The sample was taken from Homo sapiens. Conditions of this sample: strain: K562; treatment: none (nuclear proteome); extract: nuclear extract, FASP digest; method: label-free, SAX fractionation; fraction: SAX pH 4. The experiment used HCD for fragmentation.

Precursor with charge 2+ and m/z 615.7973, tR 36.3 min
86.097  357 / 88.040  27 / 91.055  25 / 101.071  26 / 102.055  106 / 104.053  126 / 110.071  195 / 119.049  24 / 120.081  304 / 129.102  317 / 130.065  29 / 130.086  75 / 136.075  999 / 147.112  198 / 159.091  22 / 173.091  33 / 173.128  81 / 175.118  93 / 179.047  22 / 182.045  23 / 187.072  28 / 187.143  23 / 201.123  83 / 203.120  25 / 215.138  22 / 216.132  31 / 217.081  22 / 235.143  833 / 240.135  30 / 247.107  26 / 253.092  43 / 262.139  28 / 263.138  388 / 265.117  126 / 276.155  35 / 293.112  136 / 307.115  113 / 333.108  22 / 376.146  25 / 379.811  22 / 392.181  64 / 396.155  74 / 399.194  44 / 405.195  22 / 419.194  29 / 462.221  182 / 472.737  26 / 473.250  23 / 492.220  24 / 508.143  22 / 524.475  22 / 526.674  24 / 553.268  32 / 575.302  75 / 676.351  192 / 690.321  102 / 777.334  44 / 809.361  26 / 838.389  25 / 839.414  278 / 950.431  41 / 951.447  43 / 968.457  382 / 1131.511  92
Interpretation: VYEYTLGEEK, near certain
Error: -1.2 ppm
Bonds covered: 9 of 9
Observed mass: 1229.580 Da
Ion assignments:
86.097  357 [Imm-L/I] / 88.040  27 [?] / 91.055  25 [?] / 101.071  26 [?] / 102.055  106 [Imm-E] / 104.053  126 [?] / 110.071  195 [?] / 119.049  24 [?] / 120.081  304 [?] / 129.102  317 [y1-H2O] / 130.065  29 [?] / 130.086  75 [y1-NH3] / 136.075  999 [Imm-Y] / 147.112  198 [y1] / 159.091  22 [?] / 173.091  33 [?] / 173.128  81 [?] / 175.118  93 [?] / 179.047  22 [?] / 182.045  23 [?] / 187.072  28 [internal GE] / 187.143  23 [internal TL-CO] / 201.123  83 [?] / 203.120  25 [?] / 215.138  22 [internal TL] / 216.132  31 [?] / 217.081  22 [?] / 235.143  833 [a2] / 240.135  30 [?] / 247.107  26 [internal YT-H2O] / 253.092  43 [?] / 262.139  28 [?] / 263.138  388 [b2] / 265.117  126 [internal YT] / 276.155  35 [y2] / 293.112  136 [internal YE] / 307.115  113 [?] / 333.108  22 [?] / 376.146  25 [?] / 379.811  22 [?] / 392.181  64 [b3] / 396.155  74 [?] / 399.194  44 [?] / 405.195  22 [y3] / 419.194  29 [?] / 462.221  182 [y4] / 472.737  26 [?] / 473.250  23 [?] / 492.220  24 [?] / 508.143  22 [?] / 524.475  22 [?] / 526.674  24 [?] / 553.268  32 [?] / 575.302  75 [y5] / 676.351  192 [y6] / 690.321  102 [?] / 777.334  44 [?] / 809.361  26 [?] / 838.389  25 [?] / 839.414  278 [y7] / 950.431  41 [?] / 951.447  43 [?] / 968.457  382 [y8] / 1131.511  92 [y9]